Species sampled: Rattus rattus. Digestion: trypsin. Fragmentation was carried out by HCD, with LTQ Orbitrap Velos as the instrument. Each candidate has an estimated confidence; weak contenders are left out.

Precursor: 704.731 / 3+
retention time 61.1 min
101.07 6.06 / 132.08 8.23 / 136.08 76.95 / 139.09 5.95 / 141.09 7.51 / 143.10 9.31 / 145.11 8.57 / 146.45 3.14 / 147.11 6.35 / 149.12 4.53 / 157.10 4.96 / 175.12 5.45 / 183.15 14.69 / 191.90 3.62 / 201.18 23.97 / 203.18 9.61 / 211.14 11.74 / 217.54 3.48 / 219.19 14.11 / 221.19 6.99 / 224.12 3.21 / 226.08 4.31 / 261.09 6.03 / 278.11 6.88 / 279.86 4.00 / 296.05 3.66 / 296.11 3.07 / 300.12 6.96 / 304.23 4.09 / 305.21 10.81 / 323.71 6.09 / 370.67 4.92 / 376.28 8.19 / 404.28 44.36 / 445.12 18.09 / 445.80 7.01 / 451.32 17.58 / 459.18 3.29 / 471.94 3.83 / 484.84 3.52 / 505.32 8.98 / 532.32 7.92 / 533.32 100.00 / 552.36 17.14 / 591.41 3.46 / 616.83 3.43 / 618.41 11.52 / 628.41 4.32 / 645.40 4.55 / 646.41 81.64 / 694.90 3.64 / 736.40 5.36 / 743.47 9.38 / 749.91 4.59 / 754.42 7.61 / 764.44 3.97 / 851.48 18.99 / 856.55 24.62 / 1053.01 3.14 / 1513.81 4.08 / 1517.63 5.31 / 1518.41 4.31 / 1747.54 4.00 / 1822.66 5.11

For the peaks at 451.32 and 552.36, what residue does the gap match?
The match is threonine (T): gap 101.04, residue mass 101.05.

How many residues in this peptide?
Its length is 13 residues.

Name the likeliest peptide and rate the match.
[iTRAQ8plex]-VELPLYNQPSDTK[iTRAQ8plex]
Reliability: confident
Runners-up: none in contention

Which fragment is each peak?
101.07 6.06 immonium Q / 132.08 8.23 unassigned / 136.08 76.95 immonium Y / 139.09 5.95 unassigned / 141.09 7.51 unassigned / 143.10 9.31 unassigned / 145.11 8.57 unassigned / 146.45 3.14 unassigned / 147.11 6.35 unassigned / 149.12 4.53 unassigned / 157.10 4.96 unassigned / 175.12 5.45 unassigned / 183.15 14.69 LP-CO internal / 191.90 3.62 unassigned / 201.18 23.97 unassigned / 203.18 9.61 unassigned / 211.14 11.74 LP internal / 217.54 3.48 unassigned / 219.19 14.11 unassigned / 221.19 6.99 unassigned / 224.12 3.21 unassigned / 226.08 4.31 unassigned / 261.09 6.03 unassigned / 278.11 6.88 YN internal / 279.86 4.00 unassigned / 296.05 3.66 unassigned / 296.11 3.07 unassigned / 300.12 6.96 PSD internal / 304.23 4.09 unassigned / 305.21 10.81 tag ion / 323.71 6.09 unassigned / 370.67 4.92 unassigned / 376.28 8.19 a1 / 404.28 44.36 b1 / 445.12 18.09 unassigned / 445.80 7.01 unassigned / 451.32 17.58 y1 / 459.18 3.29 unassigned / 471.94 3.83 unassigned / 484.84 3.52 unassigned / 505.32 8.98 a2 / 532.32 7.92 unassigned / 533.32 100.00 b2 / 552.36 17.14 y2 / 591.41 3.46 unassigned / 616.83 3.43 unassigned / 618.41 11.52 a3 / 628.41 4.32 unassigned / 645.40 4.55 unassigned / 646.41 81.64 b3 / 694.90 3.64 unassigned / 736.40 5.36 unassigned / 743.47 9.38 b4 / 749.91 4.59 unassigned / 754.42 7.61 y4 / 764.44 3.97 unassigned / 851.48 18.99 y5 / 856.55 24.62 b5 / 1053.01 3.14 unassigned / 1513.81 4.08 unassigned / 1517.63 5.31 unassigned / 1518.41 4.31 unassigned / 1747.54 4.00 unassigned / 1822.66 5.11 unassigned

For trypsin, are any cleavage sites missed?
There are none.

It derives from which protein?
Nuclear receptor co-repressor 1 (Ncor1, A0ABK0M011, Rattus norvegicus), residues 274 to 286.

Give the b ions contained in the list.
b1, b2, b3, b4 and b5.

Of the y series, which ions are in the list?
y1, y2, y4 and y5.